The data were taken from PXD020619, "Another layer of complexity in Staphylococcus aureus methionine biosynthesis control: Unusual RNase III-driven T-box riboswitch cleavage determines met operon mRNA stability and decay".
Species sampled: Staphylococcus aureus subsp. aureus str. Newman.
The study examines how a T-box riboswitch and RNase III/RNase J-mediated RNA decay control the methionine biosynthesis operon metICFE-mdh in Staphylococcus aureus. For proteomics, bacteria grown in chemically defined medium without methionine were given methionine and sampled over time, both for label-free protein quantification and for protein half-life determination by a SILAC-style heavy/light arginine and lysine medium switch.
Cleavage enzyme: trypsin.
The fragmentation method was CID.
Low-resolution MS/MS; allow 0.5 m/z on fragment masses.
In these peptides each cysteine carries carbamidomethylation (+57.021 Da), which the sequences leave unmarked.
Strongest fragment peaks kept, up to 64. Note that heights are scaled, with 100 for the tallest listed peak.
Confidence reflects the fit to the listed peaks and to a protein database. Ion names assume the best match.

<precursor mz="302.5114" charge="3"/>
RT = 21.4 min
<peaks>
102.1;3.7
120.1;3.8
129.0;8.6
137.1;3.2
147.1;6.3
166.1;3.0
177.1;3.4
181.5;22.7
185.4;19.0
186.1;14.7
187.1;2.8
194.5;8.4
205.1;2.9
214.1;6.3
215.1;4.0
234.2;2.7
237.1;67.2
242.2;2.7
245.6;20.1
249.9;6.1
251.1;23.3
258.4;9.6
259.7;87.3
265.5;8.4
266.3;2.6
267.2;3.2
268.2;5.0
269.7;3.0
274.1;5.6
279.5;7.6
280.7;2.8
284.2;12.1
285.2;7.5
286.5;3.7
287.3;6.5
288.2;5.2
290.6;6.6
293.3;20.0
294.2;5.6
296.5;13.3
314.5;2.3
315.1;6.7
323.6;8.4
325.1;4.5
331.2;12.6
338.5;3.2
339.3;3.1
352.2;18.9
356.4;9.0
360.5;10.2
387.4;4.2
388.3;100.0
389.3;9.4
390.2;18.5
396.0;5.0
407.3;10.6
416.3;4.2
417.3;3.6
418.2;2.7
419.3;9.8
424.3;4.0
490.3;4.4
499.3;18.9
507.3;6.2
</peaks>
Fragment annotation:
120.1 immonium F
129.0 y_1-H2O
147.1 y_1
186.1 b_2
194.5 y_4^2
259.7 b_5^2
296.5 precursor-H2O^3
331.2 y_3
388.3 y_4
389.3 y_4+i
390.2 b_4
Possible sequences:
- GKGFQGAIK (99%)
Modifications: none | Elemental formula: C41H68N12O11 | Calculated monoisotopic mass: 904.5131 Da | Share of listed intensity explained: 39% | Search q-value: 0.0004 | Order not shown by the fragments: G1-K2, G3-F4, A7-I8